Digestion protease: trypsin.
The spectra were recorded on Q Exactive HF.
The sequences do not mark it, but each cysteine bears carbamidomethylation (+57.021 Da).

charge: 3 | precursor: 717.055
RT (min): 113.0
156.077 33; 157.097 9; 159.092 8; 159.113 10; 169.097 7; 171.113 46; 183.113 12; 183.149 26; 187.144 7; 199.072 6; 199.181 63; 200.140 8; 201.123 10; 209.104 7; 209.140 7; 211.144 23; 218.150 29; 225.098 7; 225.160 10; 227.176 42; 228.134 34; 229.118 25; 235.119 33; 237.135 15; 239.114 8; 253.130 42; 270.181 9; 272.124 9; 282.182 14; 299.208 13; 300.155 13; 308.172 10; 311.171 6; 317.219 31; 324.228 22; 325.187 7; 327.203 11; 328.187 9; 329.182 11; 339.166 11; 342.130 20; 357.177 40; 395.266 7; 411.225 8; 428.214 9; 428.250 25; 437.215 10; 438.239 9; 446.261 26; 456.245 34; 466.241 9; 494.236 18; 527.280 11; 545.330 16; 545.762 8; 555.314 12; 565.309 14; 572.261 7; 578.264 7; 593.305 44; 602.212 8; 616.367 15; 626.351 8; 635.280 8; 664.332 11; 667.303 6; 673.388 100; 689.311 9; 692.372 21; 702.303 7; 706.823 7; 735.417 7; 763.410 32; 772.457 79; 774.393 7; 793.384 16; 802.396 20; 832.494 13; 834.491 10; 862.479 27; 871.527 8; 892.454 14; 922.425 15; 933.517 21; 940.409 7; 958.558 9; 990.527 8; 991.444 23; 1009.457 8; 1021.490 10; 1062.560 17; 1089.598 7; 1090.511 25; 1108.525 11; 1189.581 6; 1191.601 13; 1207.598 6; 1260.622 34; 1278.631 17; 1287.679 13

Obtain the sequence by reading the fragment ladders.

At charge 3+, a precursor m/z of 717.055 gives a neutral mass of 2148.143 Da.

From a start of water plus a proton (19.018), the y ions read from the C-terminal end:
y2 218.150: +199.132 = maybe A + K; order not shown
y3 317.219: +99.069 = V
y4 446.261: +129.042 = E
y5 545.330: +99.069 = V
y6 616.367: +71.037 = A
y7 673.388: +57.021 = G
y8 772.457: +99.069 = V
y9 871.527: +99.070 = V
y10 958.558: +87.031 = S
y ion 1287.679: +329.121 = a gap that this step does not resolve
From the last y ion to the whole peptide (MH+): 861.47 = a gap that this step does not resolve

b series, read from the N-terminus, starting from a proton (1.007):
b2 171.113: +170.106 = maybe A + V, or G + L/I; order not shown
b3 270.181: +99.068 = V
b4 327.203: +57.022 = G
b6 555.314: +228.111 = maybe D + L/I, or E + V, or M + P; order not shown
b7 626.351: +71.037 = A
b8 763.410: +137.059 = H
b9 862.479: +99.069 = V
b10 933.517: +71.038 = A
b11 1062.560: +129.043 = E
b12 1191.601: +129.041 = E
b13 1278.631: +87.030 = S

Putting the steps together: [170.106 Da]VG[228.111 Da]AHVAEESVVGAVEV[199.132 Da]. This is not a full sequence.

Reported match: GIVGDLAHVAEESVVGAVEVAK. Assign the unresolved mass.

- GI: calculated 170.106, observed 170.106
- DL: calculated 228.111, observed 228.111
- AK: calculated 199.132, observed 199.132
Peptide mass: 2148.143 Da (calculated).

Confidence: 0.99
What each peak is:
mz,ion
218.15,y2
317.22,y3
159.11,y3^2
446.26,y4
545.33,y5
616.37,y6
673.39,y7
772.46,y8
871.53,y9
958.56,y10
1287.68,y13
171.11,b2
270.18,b3
327.20,b4
555.31,b6
626.35,b7
763.41,b8
862.48,b9
933.52,b10
1062.56,b11
1191.60,b12
1278.63,b13
200.14,y2-18
201.12,y2-17
299.21,y3-18
428.25,y4-18
1260.62,b13-18
735.42,a8
228.13,int(VGA)
272.12,int(VGD)
300.16,int(DLA)
308.17,int(AHV)
328.19,int(VEV)
357.18,int(GDLA)
437.22,int(DLAH)